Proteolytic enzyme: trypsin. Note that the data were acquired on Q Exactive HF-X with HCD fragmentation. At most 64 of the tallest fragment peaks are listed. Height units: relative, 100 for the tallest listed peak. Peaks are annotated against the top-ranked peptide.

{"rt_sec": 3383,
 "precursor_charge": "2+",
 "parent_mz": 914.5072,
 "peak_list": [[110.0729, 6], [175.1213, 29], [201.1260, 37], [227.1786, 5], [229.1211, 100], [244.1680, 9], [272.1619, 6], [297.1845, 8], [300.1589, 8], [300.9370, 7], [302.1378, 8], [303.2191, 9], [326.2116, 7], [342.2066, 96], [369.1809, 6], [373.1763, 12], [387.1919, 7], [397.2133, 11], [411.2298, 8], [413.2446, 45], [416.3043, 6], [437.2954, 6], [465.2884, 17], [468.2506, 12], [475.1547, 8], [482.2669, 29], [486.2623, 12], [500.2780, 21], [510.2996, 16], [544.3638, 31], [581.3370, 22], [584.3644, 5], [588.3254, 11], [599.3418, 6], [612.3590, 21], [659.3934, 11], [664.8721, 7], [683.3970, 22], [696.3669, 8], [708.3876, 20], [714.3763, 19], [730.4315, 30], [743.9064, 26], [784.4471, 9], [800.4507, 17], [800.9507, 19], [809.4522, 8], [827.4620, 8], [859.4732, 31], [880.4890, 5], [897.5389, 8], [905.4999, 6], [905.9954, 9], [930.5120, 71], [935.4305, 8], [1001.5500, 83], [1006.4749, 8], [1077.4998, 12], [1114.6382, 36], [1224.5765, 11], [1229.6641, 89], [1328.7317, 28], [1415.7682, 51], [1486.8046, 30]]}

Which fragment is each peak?
175.12 = y1 +R | 303.22 = y2 +K | 416.30 = y3 +L | 544.36 = y4 +Q | 659.39 = y5 +D | 730.43 = y6 +A | 859.47 = y7 +E | 930.51 = y8 +A | 1001.55 = y9 +A | 1114.64 = y10 +L | 1229.66 = y11 +D | 1328.73 = y12 +V | 664.87 = y12++ | 1415.77 = y13 +S | 708.39 = y13++ | 1486.80 = y14 +A | 743.91 = y14++ | 800.45 = y15++ +L | 229.12 = b2 +DL | 342.21 = b3 +L | 413.24 = b4 +A | 500.28 = b5 +S | 599.34 = b6 +V | 714.38 = b7 +D | 827.46 = b8 +L | 482.27 = b5-H2O | 581.34 = b6-H2O | 696.37 = b7-H2O | 809.45 = b8-H2O | 880.49 = b9-H2O | 201.13 = a2 | 905.50 = precursor-H2O++ | 906.00 = precursor-NH3++ | 227.18 = int LL | 272.16 = int LAS | 300.16 = int DLA | 302.14 = int SVD | 373.18 = int ASVD | 800.95 = y15++ 13C

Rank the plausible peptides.
1. DLLASVDLAAEADQLKR - 0.99

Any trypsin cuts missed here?
n = 1; after K16.